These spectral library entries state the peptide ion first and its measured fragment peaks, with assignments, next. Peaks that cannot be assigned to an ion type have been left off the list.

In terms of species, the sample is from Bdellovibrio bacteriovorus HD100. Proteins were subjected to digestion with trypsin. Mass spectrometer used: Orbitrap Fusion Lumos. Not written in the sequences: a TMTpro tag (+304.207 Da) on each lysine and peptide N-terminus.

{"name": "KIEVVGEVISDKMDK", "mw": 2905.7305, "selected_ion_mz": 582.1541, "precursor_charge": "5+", "Mz": [286.139,305.214,369.261,425.803,451.319,490.324,539.859,565.347,566.346,589.393,617.903,622.861,666.377,682.424,697.386,722.918,731.958,748.453,865.485], "ab": [3,7,3,5,14,29,46,12,16,26,31,12,51,100,11,18,31,3,2], "assignment": ["int VGE","tag ion","b1(2+)","b2(2+)","y1","b3(2+)","b4(2+)","y4(2+)","y2","b5(2+)","b6(2+)","y5(2+)","y6(2+)","b7(2+)","y3","y7(2+)","b8(2+)","int ISDK","y10(2+)"]}
Estimated confidence: confident

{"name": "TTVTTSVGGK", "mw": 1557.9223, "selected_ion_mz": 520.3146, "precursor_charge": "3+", "Mz": [406.261,451.320,489.297,507.310,508.343,565.362,606.378,664.430,689.414,707.425,790.466,877.491], "ab": [11,20,10,41,23,100,60,11,9,21,13,24], "assignment": ["b1","y1","b2-H2O","b2","y2","y3","b3","y4","b4-H2O","b4","b5-H2O","b6-H2O"]}
Estimated confidence: confident

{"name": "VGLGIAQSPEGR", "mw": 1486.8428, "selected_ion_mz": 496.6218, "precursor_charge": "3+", "Mz": [232.140,305.214,404.283,458.234,461.304,545.267,574.387,631.409,673.325,744.361,744.490], "ab": [22,18,22,26,28,39,20,100,20,27,21], "assignment": ["y2","tag ion","b1","y4","b2","y5","b3","b4","y6","y7","b5"]}
Estimated confidence: confident